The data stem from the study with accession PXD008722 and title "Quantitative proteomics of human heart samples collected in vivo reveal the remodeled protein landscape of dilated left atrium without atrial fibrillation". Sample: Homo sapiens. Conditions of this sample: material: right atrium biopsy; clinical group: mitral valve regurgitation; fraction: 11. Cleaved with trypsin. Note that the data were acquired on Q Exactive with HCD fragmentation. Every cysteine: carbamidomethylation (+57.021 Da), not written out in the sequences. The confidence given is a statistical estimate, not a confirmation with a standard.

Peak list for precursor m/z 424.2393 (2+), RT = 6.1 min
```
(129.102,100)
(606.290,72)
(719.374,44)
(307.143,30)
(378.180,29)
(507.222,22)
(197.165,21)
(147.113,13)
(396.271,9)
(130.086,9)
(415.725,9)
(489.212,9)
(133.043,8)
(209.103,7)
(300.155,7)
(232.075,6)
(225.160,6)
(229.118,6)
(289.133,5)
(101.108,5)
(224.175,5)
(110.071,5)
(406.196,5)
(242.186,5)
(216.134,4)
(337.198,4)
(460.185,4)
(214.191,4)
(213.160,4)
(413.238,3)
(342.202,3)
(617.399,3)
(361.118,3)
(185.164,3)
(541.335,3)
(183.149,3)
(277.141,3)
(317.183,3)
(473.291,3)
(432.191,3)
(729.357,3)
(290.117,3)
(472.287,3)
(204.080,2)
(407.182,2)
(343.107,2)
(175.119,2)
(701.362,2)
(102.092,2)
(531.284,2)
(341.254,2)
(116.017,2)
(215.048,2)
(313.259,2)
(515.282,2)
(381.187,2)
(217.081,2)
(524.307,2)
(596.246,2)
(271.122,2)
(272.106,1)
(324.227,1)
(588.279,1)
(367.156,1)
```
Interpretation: KIVEACK - 0.99
Modified residues: only the fixed ones | Molecular formula: C36H66N10O11S | Calculated monoisotopic mass: 846.4633 Da | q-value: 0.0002 | Protein match: Ubiquitin-like-conjugating enzyme ATG3 (ATG3, Q9NT62) | Position in protein: 177-183 | Organism: Homo sapiens | Observed mass: 846.464 Da
Matched peaks:
```
(129.102,100) y(1)-H2O
(606.290,72) y(5)
(719.374,44) y(6)
(307.143,30) y(2)
(378.180,29) y(3)
(507.222,22) y(4)
(197.165,21) unassigned
(147.113,13) y(1)
(396.271,9) unassigned
(130.086,9) y(1)-NH3
(415.725,9) parent-NH3^2
(489.212,9) y(4)-H2O
(133.043,8) Imm-C(cam)
(209.103,7) unassigned
(300.155,7) int. VEA
(232.075,6) int. AC
(225.160,6) b(2)-NH3
(229.118,6) int. VE
(289.133,5) y(2)-H2O
(101.108,5) a(1)
(224.175,5) b(2)-H2O
(110.071,5) unassigned
(406.196,5) unassigned
(242.186,5) b(2)
(216.134,4) unassigned
(337.198,4) unassigned
(460.185,4) int. VEAC
(214.191,4) a(2)
(213.160,4) int. IV
(413.238,3) int. IVEA
(342.202,3) int. IVE
(617.399,3) unassigned
(361.118,3) int. EAC
(185.164,3) int. IV-CO
(541.335,3) b(5)
(183.149,3) unassigned
(277.141,3) unassigned
(317.183,3) unassigned
(473.291,3) unassigned
(432.191,3) unassigned
(729.357,3) unassigned
(290.117,3) y(2)-NH3
(472.287,3) unassigned
(204.080,2) int. AC-CO
(407.182,2) unassigned
(343.107,2) int. EAC-H2O
(175.119,2) unassigned
(701.362,2) b(6)
(102.092,2) unassigned
(531.284,2) unassigned
(341.254,2) b(3)
(116.017,2) unassigned
(215.048,2) unassigned
(313.259,2) a(3)
(515.282,2) unassigned
(381.187,2) unassigned
(217.081,2) unassigned
(524.307,2) b(5)-NH3
(596.246,2) unassigned
(271.122,2) unassigned
(272.106,1) unassigned
(324.227,1) b(3)-NH3
(588.279,1) y(5)-H2O
(367.156,1) unassigned
```